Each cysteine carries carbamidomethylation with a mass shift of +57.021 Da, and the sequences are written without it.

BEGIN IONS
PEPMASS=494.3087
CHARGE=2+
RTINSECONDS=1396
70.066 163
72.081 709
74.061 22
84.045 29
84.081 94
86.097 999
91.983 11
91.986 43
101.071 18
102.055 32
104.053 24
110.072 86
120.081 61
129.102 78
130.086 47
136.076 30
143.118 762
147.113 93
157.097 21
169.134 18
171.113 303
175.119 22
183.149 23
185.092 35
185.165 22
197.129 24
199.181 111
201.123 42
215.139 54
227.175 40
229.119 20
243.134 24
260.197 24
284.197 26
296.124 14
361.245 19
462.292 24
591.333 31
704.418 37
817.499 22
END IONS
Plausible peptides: {"AVLLETTLK": "99%"}
Modified residues: none | Molecular formula: C45H82N10O14 | Calculated mass: 986.6012 Da | Matched intensity: 85%
Peak assignments: 72.08 immonium V, 74.06 immonium T, 84.05 immonium E-H2O, 84.08 immonium K-NH3, 86.10 immonium L/I, 102.06 immonium E, 129.10 y1-H2O, 130.09 y1-NH3, 143.12 a2, 147.11 y1, 171.11 b2, 197.13 internal-TL-H2O, 199.18 internal-LL-CO, 215.14 internal-TL, 227.18 internal-LL, 243.13 internal-LE, 260.20 y2, 284.20 b3, 361.25 y3, 462.29 y4, 591.33 y5, 704.42 y6, 817.50 y7

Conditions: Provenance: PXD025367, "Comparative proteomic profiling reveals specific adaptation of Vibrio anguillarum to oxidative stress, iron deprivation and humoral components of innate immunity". Cultures in LB with 2% salt (LBs20) at 25°C harvested at several OD600 values or grown in M9va with salmon serum; pellet and secretome separated, bead homogenization, TCA precipitation, trypsin digestion, nanoLC-MS/MS on Ultimate 3000 with Q Exactive. Conditions of this sample: organism: Vibrio anguillarum. Digested with trypsin. Note that the data were acquired on Q Exactive with HCD fragmentation.